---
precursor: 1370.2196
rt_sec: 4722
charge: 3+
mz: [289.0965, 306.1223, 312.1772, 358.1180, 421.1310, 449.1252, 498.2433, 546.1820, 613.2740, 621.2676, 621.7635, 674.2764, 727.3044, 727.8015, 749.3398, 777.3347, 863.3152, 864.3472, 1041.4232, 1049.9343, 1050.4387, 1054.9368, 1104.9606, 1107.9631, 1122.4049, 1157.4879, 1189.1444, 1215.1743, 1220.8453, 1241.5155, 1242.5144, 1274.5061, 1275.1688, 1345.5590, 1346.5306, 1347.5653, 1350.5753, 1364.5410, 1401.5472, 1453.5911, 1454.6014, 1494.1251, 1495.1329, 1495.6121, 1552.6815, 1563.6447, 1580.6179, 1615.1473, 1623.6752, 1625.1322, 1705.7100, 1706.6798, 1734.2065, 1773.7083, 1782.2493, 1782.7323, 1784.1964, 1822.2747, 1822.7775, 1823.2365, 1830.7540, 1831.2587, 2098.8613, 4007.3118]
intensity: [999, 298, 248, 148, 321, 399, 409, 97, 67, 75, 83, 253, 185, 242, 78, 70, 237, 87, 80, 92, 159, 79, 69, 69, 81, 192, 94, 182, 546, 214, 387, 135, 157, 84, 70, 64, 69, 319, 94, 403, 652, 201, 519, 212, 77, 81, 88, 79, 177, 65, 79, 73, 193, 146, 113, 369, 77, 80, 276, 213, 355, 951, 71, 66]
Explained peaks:
y2 +HR	312.1772
y4 +GE	498.2433
y6 +HN	749.3398
y10	1241.5155
y10^2	621.2676
y12 +PD	1453.5911
y12^2	727.3044
y13 +V	1552.6815
y17	2098.8613
y17^2	1049.9343
y25^2	1494.1251
y28^2 +SGN[Deamidated]	1623.6752
y31^2 +PGY	1782.2493
y32^2 +P	1830.7540
b3 +C[Carbamidomethyl]GA	289.0965
b4 +C[Carbamidomethyl]	449.1252
b5 +P	546.1820
b8 +PGY	863.3152
b11 +SGN[Deamidated]	1122.4049
b15	1580.6179
y17-NH3^2	1041.4232
y31-NH3^2	1773.7083
y32-NH3^2	1822.2747
b13-H2O	1274.5061
b29-NH3^2	1615.1473
a4	421.1310
parent-NH3^3	1364.5410
y10^2 M+1	621.7635
y12^2 M+1	727.8015
y17^2 M+1	1050.4387
y12 M+1	1454.6014
y32-NH3^2 M+1	1822.7775
y32^2 M+1	1831.2587
Leading candidate: C[Carbamidomethyl]GAC[Carbamidomethyl]PPGYSGN[Deamidated]GIQC[Carbamidomethyl]TDVDEC[Carbamidomethyl]KEVPDAC[Carbamidomethyl]FNHNGEHR
Match confidence: 75%
Other contenders: C[Carbamidomethyl]GAC[Carbamidomethyl]PPGYSGNGIQC[Carbamidomethyl]TDVDEC[Carbamidomethyl]KEVPDAC[Carbamidomethyl]FNHN[Deamidated]GEHR [15%]
Species: Homo sapiens; Measured neutral mass: 4107.637 Da

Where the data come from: In terms of species, the sample is from Homo sapiens. Recorded for this sample: material: peripheral blood mononuclear cell nuclear extract; treatment: none (nuclear proteome); extract: nuclear extract, FASP digest; method: label-free, SAX fractionation; fraction: SAX pH 4. The peptides come from proteins digested with trypsin. The method of fragmentation was HCD.